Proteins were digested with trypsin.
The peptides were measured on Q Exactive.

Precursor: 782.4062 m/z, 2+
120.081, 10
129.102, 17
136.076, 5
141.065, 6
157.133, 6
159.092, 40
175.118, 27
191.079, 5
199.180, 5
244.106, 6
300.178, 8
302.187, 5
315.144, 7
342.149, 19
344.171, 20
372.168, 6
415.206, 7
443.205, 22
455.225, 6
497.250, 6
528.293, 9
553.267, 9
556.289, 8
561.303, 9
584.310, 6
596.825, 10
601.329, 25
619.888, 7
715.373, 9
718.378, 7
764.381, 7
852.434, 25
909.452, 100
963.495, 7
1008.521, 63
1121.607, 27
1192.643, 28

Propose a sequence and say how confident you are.
GAGWALVGHNPSLER, high

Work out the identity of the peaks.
{"909.452": "y8", "1008.521": "y9", "159.092": "W immonium", "1192.643": "y11", "1121.607": "y10", "175.118": "y1", "852.434": "y7", "601.329": "y5", "443.205": "b5", "344.171": "a4", "596.825": "y11++", "561.303": "y10++", "715.373": "y6", "528.293": "a6", "556.289": "b6", "718.378": "y13++", "415.206": "a5", "315.144": "int(AGW)", "584.310": "y5-NH3", "244.106": "int(GW)", "372.168": "b4", "455.225": "y8++"}

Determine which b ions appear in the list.
b4, b5 and b6.

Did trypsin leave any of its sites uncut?
None present.

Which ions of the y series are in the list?
y1, y5, y6, y7, y8, y9, y10, y11 and y13.